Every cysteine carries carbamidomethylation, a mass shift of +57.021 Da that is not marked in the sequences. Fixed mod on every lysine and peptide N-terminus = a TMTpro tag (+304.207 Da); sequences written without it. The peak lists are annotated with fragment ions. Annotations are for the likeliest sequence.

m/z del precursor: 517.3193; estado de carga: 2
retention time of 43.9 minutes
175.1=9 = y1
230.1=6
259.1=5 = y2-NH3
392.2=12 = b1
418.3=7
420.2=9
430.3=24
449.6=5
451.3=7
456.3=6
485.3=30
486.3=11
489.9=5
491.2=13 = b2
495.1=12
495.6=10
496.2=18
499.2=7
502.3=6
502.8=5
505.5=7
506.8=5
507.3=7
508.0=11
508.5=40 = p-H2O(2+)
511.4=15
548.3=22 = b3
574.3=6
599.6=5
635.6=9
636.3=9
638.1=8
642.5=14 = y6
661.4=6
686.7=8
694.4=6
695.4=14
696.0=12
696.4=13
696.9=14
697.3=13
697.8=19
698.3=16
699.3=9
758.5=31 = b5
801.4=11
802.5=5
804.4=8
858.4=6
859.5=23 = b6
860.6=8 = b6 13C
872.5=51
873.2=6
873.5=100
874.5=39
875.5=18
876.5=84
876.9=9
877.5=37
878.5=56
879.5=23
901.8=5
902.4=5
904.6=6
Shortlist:
- SVGPLTR, fairly high
Precursor mass error: -1.1 ppm; Matched intensity: 17%; Backbone bonds with an ion: 5 of 6; From protein: Ephrin type-A receptor 2 (EPHA2, P29317); Protein positions: 169-175; Measured neutral mass: 1032.624 Da; Order not shown by the fragments: P4-L5

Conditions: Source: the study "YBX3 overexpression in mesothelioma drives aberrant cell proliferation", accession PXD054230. The sample material stems from Homo sapiens. Sample conditions: material: cultured cells; mixed conditions: mesothelioma patient-derived cell lines 7T, 8T, 13T and healthy primary control cells. Peptides were produced with trypsin as the protease. The fragmentation method was CID, and the measurements were made on Orbitrap Fusion Lumos. Fragments were measured at unit resolution, so match them within 0.5 m/z.